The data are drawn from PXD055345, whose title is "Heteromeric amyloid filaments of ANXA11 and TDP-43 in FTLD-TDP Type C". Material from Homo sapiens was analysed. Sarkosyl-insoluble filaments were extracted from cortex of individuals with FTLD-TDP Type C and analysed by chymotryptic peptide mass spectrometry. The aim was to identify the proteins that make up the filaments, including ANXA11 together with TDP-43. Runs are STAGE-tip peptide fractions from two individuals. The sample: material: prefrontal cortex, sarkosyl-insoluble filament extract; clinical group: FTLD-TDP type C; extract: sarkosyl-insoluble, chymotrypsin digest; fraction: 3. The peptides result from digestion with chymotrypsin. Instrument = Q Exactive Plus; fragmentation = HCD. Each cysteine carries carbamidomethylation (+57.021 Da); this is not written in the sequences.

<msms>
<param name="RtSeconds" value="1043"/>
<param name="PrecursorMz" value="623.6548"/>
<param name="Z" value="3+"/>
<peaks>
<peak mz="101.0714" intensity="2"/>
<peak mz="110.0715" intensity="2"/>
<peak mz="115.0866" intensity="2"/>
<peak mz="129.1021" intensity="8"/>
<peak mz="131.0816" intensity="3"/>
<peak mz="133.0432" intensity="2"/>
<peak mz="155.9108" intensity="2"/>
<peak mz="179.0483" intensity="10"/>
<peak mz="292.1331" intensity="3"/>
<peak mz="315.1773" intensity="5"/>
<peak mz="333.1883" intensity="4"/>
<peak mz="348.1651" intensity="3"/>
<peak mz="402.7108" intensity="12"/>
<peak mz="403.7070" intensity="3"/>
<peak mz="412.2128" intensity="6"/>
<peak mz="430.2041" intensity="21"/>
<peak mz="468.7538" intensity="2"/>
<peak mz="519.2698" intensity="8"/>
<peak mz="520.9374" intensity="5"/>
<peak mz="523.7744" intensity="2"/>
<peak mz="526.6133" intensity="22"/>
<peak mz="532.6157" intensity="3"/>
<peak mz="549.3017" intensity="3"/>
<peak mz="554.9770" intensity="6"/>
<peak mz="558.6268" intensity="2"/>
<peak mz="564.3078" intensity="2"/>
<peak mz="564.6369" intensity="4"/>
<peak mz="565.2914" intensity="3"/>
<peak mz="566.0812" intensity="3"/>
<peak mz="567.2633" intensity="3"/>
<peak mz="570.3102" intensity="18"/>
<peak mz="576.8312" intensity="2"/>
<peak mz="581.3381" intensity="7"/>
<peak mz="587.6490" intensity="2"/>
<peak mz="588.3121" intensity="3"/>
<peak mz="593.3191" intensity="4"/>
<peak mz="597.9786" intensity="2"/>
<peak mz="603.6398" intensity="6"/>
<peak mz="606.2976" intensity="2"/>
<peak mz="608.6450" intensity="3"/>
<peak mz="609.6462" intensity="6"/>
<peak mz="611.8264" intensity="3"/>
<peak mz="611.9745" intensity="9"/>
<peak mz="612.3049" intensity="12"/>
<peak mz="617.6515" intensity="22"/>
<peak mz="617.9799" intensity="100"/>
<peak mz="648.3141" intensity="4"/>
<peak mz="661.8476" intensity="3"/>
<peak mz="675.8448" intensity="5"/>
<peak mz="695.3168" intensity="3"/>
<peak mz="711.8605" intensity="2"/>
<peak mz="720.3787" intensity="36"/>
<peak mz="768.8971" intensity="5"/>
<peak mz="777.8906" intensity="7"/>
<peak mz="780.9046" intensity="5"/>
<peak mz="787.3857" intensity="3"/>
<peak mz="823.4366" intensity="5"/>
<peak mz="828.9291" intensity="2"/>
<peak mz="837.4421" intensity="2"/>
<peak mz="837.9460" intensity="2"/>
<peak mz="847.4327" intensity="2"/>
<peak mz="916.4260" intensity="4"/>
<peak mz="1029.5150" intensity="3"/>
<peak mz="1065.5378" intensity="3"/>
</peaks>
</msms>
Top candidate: SARDHQKLEREARIC
How sure: confident, 99%
Modified residues: only the fixed ones
Chemical formula: C75H129N29O25S
Explained intensity: 64%
Measured neutral mass: 1867.943 Da
Peptide ends: one end was not made by the enzyme
Stretches of unproven order: S1-R3, A12-R13
Marked peaks:
mz,ion
617.9799,precursor-NH3+++
720.3787,y11++
617.6515,precursor-H2O+++
430.2041,b4+
402.7108,y6++
179.0483,y1+
519.2698,y4+
777.8906,y12++
412.2128,b7++
768.8971,y12-H2O++
780.9046,b13-NH3++
675.8448,b11++
315.1773,b3+
916.4260,y7-NH3+
648.3141,y5+
131.0816,a2+
1065.5378,b9+
567.2633,b5+
1029.5150,y8-NH3+
348.1651,b6++
695.3168,b6+
292.1331,y2+
787.3857,y6-NH3+
837.9460,b14-NH3++ iso1
101.0714,imm(Q)
468.7538,b8++
711.8605,y11-NH3++
847.4327,y13-NH3++
110.0715,imm(H)
133.0432,imm(C(cam))
523.7744,y8++
837.4421,b14-NH3++